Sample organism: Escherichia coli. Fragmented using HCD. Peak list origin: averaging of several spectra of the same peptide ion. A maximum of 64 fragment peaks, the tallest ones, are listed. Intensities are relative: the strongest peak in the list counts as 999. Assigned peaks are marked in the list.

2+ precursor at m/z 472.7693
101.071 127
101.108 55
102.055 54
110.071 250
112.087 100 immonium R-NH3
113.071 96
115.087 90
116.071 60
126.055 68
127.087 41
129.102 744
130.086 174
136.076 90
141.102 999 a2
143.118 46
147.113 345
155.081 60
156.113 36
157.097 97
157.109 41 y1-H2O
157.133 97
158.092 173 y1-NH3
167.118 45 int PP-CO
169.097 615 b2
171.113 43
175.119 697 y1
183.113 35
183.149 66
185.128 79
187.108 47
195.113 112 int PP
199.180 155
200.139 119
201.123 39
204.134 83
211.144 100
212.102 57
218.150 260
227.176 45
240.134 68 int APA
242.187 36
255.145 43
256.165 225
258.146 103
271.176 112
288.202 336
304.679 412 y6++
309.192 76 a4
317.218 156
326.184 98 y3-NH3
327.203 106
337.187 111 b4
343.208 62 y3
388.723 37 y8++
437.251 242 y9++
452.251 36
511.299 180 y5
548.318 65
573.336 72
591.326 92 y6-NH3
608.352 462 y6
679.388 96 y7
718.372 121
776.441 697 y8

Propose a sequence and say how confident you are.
{"APPAPPAPAR": "99%"}

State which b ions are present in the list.
b2 and b4.

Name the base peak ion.
mz=141.102; ion=a2; description=the first 2 residues (AP), charge 1+, minus CO

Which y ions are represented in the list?
y1, y3, y5, y6, y7, y8 and y9.